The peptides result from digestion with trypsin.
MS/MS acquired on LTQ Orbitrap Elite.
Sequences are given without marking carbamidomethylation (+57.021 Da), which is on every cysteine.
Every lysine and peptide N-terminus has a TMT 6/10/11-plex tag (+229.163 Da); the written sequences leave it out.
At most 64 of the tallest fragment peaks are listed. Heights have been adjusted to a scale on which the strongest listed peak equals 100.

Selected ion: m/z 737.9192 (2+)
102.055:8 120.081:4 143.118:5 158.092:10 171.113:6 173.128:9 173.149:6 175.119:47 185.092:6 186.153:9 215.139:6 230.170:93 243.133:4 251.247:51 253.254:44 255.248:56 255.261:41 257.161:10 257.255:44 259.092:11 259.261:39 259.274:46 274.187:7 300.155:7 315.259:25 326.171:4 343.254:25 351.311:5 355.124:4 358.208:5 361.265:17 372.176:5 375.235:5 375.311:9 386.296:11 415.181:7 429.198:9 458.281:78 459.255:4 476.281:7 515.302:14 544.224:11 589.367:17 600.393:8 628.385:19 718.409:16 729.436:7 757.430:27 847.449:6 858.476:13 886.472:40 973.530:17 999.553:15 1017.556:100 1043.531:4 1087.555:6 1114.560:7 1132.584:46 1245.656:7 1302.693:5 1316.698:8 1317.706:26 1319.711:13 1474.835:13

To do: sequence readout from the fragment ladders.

Precursor record: m/z 737.9192 | charge 2+ | neutral mass 1473.824 Da.

y-ion ladder, read starting at the C-terminus, from H2O plus a proton (19.018):
y1 175.119: +156.101 = R
y2 274.187: +99.068 = V
y3 375.235: +101.048 = T
y4 476.281: +101.046 = T
y5 589.367: +113.086 = L/I
y6 718.409: +129.042 = E
y7 847.449: +129.040 = E
y9 1017.556: +170.107 = perhaps A + V, or G + L/I (order unknown)
y10 1132.584: +115.028 = a mass that would fit D
Difference between MH+ and the last y ion: 342.25 = L/I with the terminal +229.16

Starting from a proton (1.007), the b series reads from the N-terminus:
b1 343.254: +342.247 = L/I with the terminal +229.16
b2 458.281: +115.027 = a mass that would fit D
b3 515.302: +57.021 = G
b4 628.385: +113.083 = L/I
b5 757.430: +129.045 = E
b6 886.472: +129.042 = E
b7 999.553: +113.081 = L/I

Putting the steps together: L<115.027>GLEELTTVR. This is not a full sequence. Leu and Ile weigh the same, so both are written L.

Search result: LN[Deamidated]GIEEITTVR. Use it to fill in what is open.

115.027: N[Deamidated], 115.027 by calculation
The whole peptide comes to 1473.824 Da, against 1473.824 measured.

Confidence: 0.99
What each peak is:
y1 +R	175.119
y2 +V	274.187
y3 +T	375.235
y4 +T	476.281
y5 +I	589.367
y6 +E	718.409
y7 +E	847.449
y9 +GI	1017.556
y10 +N[Deamidated]	1132.584
b1 +L	343.254
b2 +N[Deamidated]	458.281
b3 +G	515.302
b4 +I	628.385
b5 +E	757.430
b6 +E	886.472
b7 +I	999.553
y1-NH3	158.092
y2-NH3	257.161
y3-NH3	358.208
y4-NH3	459.255
a1	315.259
a4	600.393
a5	729.436
a6	858.476
parent	1474.835
int. GI-CO	143.118
int. GI	171.113
int. IT	215.139
int. IE	243.133
int. EE	259.092
int. GIE	300.155
int. IEE	372.176
int. N[Deamidated]GIE	415.181
int. GIEE	429.198
E immonium	102.055
intact tag	230.170